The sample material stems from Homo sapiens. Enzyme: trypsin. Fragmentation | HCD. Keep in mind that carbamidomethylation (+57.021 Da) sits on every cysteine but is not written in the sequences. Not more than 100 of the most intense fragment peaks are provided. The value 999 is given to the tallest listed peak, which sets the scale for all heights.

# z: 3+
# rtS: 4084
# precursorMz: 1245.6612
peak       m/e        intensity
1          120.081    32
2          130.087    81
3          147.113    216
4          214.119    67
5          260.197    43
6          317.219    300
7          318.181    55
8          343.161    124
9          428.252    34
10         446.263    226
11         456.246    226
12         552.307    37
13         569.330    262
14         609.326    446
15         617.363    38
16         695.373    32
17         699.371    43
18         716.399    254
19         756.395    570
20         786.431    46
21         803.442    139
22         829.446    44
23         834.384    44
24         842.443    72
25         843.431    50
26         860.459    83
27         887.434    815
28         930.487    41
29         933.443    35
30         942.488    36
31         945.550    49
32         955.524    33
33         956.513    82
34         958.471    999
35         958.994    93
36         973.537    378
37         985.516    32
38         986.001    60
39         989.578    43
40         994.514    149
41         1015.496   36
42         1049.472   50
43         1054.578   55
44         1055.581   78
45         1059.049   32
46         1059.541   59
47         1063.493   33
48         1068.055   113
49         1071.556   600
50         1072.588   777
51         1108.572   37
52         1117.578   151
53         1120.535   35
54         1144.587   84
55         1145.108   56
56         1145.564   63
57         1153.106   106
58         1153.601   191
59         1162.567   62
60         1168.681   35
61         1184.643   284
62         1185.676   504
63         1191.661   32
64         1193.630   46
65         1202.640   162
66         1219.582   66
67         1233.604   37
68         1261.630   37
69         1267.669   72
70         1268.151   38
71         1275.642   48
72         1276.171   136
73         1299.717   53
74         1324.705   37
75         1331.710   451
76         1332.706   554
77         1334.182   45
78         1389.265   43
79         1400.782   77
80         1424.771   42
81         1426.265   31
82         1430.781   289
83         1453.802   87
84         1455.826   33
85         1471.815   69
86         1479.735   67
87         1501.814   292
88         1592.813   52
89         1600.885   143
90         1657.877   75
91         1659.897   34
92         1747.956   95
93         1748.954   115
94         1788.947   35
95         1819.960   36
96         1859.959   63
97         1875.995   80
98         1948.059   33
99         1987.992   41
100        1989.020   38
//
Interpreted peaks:
120.081 → F immonium
130.087 → y1-NH3
147.113 → y1
214.119 → b2
260.197 → y2
317.219 → y3
318.181 → internal AFV
343.161 → b3
428.252 → y4-H2O
446.263 → y4
456.246 → b4
552.307 → b5-NH3
569.330 → b5
609.326 → y5
699.371 → b6-NH3
716.399 → b6
756.395 → y6
842.443 → b8-H2O
843.431 → b8-NH3
860.459 → b8
887.434 → y7
955.524 → b9-H2O
956.513 → b9-NH3
958.471 → y8
973.537 → b9
1055.581 → b10-NH3
1071.556 → y9
1184.643 → y10
1275.642 → y24²⁺
1331.710 → y11
1332.706 → y11 isotope
1400.782 → b13
1430.781 → y12
1453.802 → b14-H2O
1471.815 → b14
1501.814 → y13
1600.885 → y14
1657.877 → b16
1747.956 → y15
1748.954 → y15 isotope
1859.959 → b18
1875.995 → y17
What it could be:
* NVELLFSGLVINTAGEMAGAFVAVFLLAMFYEGLK - very strong, 99%
PTMs: none
Calculated monoisotopic mass: 3733.9504 Da
Protein match: High affinity copper uptake protein 1 (SLC31A1, O15431)
Position in protein: 53-87
Taxon: Homo sapiens
Neutral mass: 3733.962 Da